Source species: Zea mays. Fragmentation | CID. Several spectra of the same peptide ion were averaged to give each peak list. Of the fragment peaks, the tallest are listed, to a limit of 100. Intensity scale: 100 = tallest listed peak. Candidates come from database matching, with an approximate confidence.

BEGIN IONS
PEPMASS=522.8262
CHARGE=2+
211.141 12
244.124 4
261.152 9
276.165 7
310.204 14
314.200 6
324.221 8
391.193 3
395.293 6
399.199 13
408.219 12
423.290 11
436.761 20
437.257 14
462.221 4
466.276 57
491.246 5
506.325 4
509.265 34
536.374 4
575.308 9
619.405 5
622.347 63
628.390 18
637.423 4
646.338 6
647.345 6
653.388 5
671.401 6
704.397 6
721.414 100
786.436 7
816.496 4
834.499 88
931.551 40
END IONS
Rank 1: LPLVLTFNK [99%]
Molecular formula: C51H85N11O12
Calculated mass: 1043.6379 Da
Share of listed intensity explained: 82%
Order not shown by the fragments: N8-K9
Ions assigned:
261.152  y2+
408.219  y3+
509.265  y4+
622.347  y5+
721.414  y6+
834.499  y7+
931.551  y8+
466.276  y8++
211.141  b2+
324.221  b3+
423.290  b4+
536.374  b5+
637.423  b6+
244.124  y2-NH3+
391.193  y3-NH3+
491.246  y4-H2O+
704.397  y6-NH3+
816.496  y7-H2O+
619.405  b6-H2O+
395.293  a4+
310.204  internal PLV
314.200  internal VLT
671.401  internal PLVLTF